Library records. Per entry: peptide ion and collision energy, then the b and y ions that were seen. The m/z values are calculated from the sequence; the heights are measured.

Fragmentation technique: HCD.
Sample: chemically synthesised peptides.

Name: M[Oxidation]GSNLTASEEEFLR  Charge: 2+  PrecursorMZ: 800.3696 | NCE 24
<peaks>
	(175.119, 125) y1+
	(205.064, 251) b2+
	(288.203, 67) y2+
	(292.096, 110) b3+
	(406.139, 155) b4+
	(435.271, 122) y3+
	(455.219, 90) y7++
	(519.223, 503) b5+
	(564.314, 100) y4+
	(597.804, 11) y10++
	(620.271, 158) b6+
	(654.825, 9) y11++
	(691.308, 108) b7+
	(693.357, 143) y5+
	(698.341, 18) y12++
	(726.852, 6) y13++
	(778.340, 28) b8+
	(822.399, 164) y6+
	(907.383, 18) b9+
	(909.431, 560) y7+
	(980.468, 642) y8+
	(1036.425, 21) b10+
	(1081.516, 999) y9+
	(1165.468, 28) b11+
	(1194.600, 218) y10+
	(1308.643, 205) y11+
	(1312.536, 8) b12+
	(1395.675, 49) y12+
	(1425.620, 21) b13+
	(1452.697, 30) y13+
</peaks>

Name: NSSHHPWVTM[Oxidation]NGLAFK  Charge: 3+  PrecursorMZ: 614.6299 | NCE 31
<peaks>
	(147.113, 438) y1+
	(183.113, 18) y3++
	(202.082, 375) b2+
	(268.166, 15) y5++
	(282.120, 35) b5++
	(289.114, 26) b3+
	(294.181, 564) y2+
	(330.646, 27) b6++
	(365.218, 428) y3+
	(398.705, 65) y7++
	(423.686, 726) b7++
	(426.173, 296) b4+
	(449.229, 235) y8++
	(473.220, 294) b8++
	(478.302, 89) y4+
	(498.763, 30) y9++
	(523.744, 131) b9++
	(535.324, 294) y5+
	(563.232, 928) b5+
	(591.802, 20) y10++
	(640.329, 546) y11++
	(649.367, 627) y6+
	(654.283, 54) b11++
	(660.285, 136) b6+
	(682.794, 427) b12++
	(708.858, 139) y12++
	(739.336, 108) b13++
	(774.854, 62) b14++
	(777.388, 89) y13++
	(796.402, 394) y7+
	(820.904, 193) y14++
	(846.364, 187) b7+
	(848.388, 35) b15++
	(864.420, 150) y15++
	(897.450, 999) y8+
	(945.433, 158) b8+
	(996.518, 444) y9+
	(1046.480, 27) b9+
	(1182.598, 88) y10+
	(1193.516, 16) b10+
	(1279.650, 310) y11+
</peaks>

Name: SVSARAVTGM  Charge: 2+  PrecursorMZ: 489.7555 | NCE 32
<peaks>
	(150.058, 149) y1+
	(187.108, 145) b2+
	(207.080, 135) y2+
	(274.140, 12) b3+
	(308.127, 52) y3+
	(336.195, 5) b7++
	(501.278, 20) b5+
	(572.315, 35) b6+
	(634.334, 25) y6+
	(671.383, 122) b7+
	(705.371, 66) y7+
	(772.431, 97) b8+
	(792.403, 999) y8+
	(829.453, 83) b9+
	(891.472, 8) y9+
</peaks>

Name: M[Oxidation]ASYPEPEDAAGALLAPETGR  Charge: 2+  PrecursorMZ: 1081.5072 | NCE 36
<peaks>
	(175.119, 106) y1+
	(219.080, 999) b2+
	(306.112, 258) b3+
	(333.188, 232) y3+
	(462.231, 80) y4+
	(469.175, 86) b4+
	(559.283, 762) y5+
	(630.321, 411) y6+
	(743.405, 192) y7+
	(856.489, 229) y8+
	(927.526, 86) y9+
	(984.547, 413) y10+
	(1055.584, 278) y11+
	(1126.621, 608) y12+
	(1241.648, 283) y13+
	(1370.691, 102) y14+
	(1467.744, 880) y15+
	(1693.839, 760) y17+
</peaks>

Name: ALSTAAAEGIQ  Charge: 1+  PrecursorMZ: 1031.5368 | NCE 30
<peaks>
	(147.076, 999) y1+
	(185.128, 209) b2+
	(260.160, 339) y2+
	(272.160, 197) b3+
	(317.182, 225) y3+
	(373.208, 188) b4+
	(444.245, 612) b5+
	(446.225, 435) y4+
	(515.282, 989) b6+
	(517.262, 471) y5+
	(586.320, 743) b7+
	(715.362, 452) b8+
	(772.384, 992) b9+
	(885.468, 439) b10+
</peaks>